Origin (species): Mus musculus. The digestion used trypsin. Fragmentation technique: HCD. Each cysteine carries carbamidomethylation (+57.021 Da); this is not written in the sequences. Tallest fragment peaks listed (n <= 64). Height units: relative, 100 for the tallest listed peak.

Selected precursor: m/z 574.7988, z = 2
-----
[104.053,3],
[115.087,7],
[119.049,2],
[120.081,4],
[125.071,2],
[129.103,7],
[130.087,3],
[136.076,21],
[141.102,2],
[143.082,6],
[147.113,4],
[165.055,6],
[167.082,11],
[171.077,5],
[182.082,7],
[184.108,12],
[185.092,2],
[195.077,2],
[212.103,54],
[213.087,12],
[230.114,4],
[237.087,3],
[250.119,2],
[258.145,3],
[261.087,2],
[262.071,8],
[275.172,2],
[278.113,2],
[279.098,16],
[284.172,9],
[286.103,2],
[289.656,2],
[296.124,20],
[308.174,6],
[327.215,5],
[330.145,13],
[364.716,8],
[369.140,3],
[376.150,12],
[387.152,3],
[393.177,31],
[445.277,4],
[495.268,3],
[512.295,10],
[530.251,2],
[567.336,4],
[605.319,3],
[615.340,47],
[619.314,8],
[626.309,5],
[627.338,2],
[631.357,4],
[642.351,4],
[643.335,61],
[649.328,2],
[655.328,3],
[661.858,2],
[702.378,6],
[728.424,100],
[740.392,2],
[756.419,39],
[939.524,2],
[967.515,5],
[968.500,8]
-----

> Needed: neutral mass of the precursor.
Subtract 1.00728 from the m/z and multiply the result by 2: 1147.583 Da.

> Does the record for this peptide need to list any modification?
Negative.

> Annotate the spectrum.
a7: 728.424
b6: 643.335
a6: 615.340
b7: 756.419
y3: 393.177
imm. Y: 136.076
y2: 296.124
y2-NH3: 279.098
y3-NH3: 376.150
b5: 512.295
y1: 182.082
b3: 327.215
b9: 967.515
b6-NH3: 626.309
imm. M: 104.053
b5-NH3: 495.268
a9: 939.524
y2-H2O: 278.113

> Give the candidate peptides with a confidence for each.
IGRANMIPNY, probability 99%

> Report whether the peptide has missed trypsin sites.
1 skipped, after R3.